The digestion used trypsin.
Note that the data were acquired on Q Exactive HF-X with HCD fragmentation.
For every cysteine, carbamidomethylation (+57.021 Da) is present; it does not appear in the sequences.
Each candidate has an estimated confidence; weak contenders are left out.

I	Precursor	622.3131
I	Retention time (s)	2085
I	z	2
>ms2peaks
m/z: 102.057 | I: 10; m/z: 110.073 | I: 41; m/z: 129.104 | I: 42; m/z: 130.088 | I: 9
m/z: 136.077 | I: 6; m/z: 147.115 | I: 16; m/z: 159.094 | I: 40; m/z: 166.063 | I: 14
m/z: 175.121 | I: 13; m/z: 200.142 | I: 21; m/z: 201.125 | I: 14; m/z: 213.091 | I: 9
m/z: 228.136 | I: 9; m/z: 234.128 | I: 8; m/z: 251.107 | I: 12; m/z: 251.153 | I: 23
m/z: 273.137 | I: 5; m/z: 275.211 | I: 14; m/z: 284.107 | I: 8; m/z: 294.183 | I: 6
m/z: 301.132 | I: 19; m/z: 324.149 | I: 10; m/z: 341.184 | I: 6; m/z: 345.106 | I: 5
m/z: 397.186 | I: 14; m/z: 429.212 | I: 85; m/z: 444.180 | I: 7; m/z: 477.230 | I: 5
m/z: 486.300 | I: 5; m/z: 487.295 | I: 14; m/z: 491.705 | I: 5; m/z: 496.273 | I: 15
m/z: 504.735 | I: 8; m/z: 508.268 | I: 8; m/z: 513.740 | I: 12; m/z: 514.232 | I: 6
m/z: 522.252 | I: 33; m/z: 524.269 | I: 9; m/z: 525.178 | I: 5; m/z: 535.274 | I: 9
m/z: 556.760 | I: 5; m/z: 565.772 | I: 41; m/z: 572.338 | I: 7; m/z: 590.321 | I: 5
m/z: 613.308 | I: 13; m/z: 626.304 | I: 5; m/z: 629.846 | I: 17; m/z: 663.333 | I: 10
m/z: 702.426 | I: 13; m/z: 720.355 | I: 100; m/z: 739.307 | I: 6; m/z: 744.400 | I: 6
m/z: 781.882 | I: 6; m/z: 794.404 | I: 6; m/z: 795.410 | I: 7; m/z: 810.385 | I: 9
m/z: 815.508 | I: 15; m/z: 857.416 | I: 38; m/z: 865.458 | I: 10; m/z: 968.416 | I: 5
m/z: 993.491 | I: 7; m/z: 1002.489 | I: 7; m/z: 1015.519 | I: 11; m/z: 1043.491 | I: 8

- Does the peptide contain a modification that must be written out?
  No modification to report.

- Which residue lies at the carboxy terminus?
  R, that is, arginine.

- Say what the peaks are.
  720.36: y6
429.21: y7++
565.77: y9++
110.07: Imm-H
159.09: Imm-W
857.42: y7
522.25: y8++
496.27: a4
201.13: b2
613.31: precursor-H2O++
175.12: y1
513.74: y8-NH3++
663.33: y5
324.15: int. WH
524.27: b4
535.27: y4
1043.49: y8
556.76: y9-H2O++

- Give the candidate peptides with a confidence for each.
  ISWHGQSCIR [0.99]

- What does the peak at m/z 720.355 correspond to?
  For m/z 720.355, the assignment is y6: the last 6 residues (GQSCIR), charge 1+.

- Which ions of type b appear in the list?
  b2 and b4.

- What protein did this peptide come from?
  UPF0173 metal-dependent hydrolase RAK27_06345 (RAK27_06345, A0AAW9K3F8, Carnobacterium maltaromaticum), residues 3 to 12.

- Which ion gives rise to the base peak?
  At m/z 720.355: y6, corresponding to the last 6 residues (GQSCIR), charge 1+.